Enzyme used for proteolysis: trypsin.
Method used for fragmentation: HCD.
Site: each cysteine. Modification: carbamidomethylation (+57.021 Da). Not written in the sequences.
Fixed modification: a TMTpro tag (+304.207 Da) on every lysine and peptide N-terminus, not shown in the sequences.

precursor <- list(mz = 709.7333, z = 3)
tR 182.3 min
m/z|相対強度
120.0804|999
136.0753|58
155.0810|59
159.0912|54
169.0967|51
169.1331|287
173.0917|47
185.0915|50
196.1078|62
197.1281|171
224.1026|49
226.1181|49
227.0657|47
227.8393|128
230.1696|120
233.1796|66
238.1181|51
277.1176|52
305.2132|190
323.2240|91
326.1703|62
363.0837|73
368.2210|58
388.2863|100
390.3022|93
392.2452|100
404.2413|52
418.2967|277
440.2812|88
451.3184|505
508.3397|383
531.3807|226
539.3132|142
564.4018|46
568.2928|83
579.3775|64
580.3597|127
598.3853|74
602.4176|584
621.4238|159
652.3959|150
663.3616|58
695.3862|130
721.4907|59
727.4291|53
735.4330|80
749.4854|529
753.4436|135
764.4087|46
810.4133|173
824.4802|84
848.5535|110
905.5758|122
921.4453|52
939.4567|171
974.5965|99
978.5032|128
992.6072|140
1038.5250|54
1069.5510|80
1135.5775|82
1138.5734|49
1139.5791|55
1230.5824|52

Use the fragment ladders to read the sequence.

Since the precursor at m/z 709.7333 has charge 3+, its neutral mass is 2126.178 Da.

y series read C-terminus first; origin at water plus a proton (19.018):
y1 451.3184: +432.3006 = K(+304.21)
y2 580.3597: +129.0413 = E
y3 695.3862: +115.0265 = perhaps D
y4 810.4133: +115.0271 = D
y5 939.4567: +129.0434 = E
y6 1038.5250: +99.0683 = V
y7 1135.5775: +97.0525 = P
MH+ - last y ion: 991.61 = a gap (residues unknown)

Stepping through the b ions from the N-terminus, beginning from a proton (1.007):
b1 418.2967: +417.2894 = L/I with the terminal +304.21
b2 531.3807: +113.0840 = L/I
b3 602.4176: +71.0369 = A
b4 749.4854: +147.0678 = F
b5 848.5535: +99.0681 = V
b6 905.5758: +57.0223 = G
b7 992.6072: +87.0314 = S

Together the steps give LLAFVGSPVED<gap 115.0265>EK, with each open stretch written as its mass. L stands for leucine or isoleucine, which have the same mass.

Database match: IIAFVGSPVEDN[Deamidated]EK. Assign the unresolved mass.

N[Deamidated] accounts for the 115.0265 gap (calc. 115.027).
Total: 2126.176 Da calculated, 2126.178 Da from the precursor.

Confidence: firm
Identified fragments: F immonium 120.0804; int. PV-28 169.1331; int. SP 185.0915; int. PV 197.1281; intact tag 305.2132; int. PVE 326.1703; a1 390.3022; b1 418.2967; y1 451.3184; b2 531.3807; y7(2+) 568.2928; y2 580.3597; b3 602.4176; y3 695.3862; a4 721.4907; b4 749.4854; y4 810.4133; b5 848.5535; b6 905.5758; y5-18 921.4453; y5 939.4567; b7-18 974.5965; b7 992.6072; y6 1038.5250; y7 1135.5775